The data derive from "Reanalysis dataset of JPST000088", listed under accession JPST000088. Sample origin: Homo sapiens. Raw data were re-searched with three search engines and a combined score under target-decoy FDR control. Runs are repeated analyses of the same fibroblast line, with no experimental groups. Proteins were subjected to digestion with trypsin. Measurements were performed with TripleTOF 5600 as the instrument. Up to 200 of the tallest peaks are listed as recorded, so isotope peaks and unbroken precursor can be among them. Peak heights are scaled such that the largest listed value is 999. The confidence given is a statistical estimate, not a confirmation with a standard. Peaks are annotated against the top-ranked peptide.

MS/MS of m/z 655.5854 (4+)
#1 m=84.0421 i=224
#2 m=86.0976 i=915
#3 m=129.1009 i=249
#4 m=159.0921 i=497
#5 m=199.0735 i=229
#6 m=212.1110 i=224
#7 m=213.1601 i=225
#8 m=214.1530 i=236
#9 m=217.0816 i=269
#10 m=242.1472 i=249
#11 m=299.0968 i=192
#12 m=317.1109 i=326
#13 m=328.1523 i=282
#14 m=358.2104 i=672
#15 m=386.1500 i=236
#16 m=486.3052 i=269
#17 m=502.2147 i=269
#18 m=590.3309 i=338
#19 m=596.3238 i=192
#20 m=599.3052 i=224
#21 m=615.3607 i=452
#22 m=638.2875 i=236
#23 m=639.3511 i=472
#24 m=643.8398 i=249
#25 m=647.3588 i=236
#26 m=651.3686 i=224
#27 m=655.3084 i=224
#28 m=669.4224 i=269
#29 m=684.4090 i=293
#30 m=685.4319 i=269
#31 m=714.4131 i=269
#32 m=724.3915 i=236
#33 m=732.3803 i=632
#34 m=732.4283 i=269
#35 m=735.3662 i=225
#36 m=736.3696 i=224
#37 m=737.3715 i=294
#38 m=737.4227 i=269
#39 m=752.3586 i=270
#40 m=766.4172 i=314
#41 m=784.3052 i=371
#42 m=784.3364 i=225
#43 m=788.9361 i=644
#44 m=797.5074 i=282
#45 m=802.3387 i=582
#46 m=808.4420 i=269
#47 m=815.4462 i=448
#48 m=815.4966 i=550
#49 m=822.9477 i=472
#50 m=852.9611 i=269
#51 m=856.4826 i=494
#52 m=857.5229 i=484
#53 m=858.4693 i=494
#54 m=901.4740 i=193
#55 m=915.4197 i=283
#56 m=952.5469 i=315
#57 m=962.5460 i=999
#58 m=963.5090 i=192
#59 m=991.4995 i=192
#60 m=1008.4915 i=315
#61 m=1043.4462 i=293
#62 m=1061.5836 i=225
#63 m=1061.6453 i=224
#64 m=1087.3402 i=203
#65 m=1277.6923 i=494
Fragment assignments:
- 86.0976: immonium L/I
- 159.0921: immonium W
- 299.0968: b4-18
- 317.1109: b4
- 328.1523: internal-PET
- 358.2104: y4
- 486.3052: y5
- 599.3052: internal-PETTGI
- 615.3607: y6
- 639.3511: y12^2
- 714.4131: y7
- 732.3803: y13^2
- 784.3052: b9-18
- 788.9361: y14^2
- 802.3387: b9
- 815.4462: y8
- 852.9611: y15^2
- 915.4197: b10
- 962.5460: y9
- 1043.4462: b11
- 1061.5836: y10
- 1277.6923: y12
ID: GGSDPETTGIQIWSEVFTVEKPGGK, 0.90
Formula: C116H179N29O40
Theoretical neutral mass: 2618.2864 Da
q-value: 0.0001
Taxon: Homo sapiens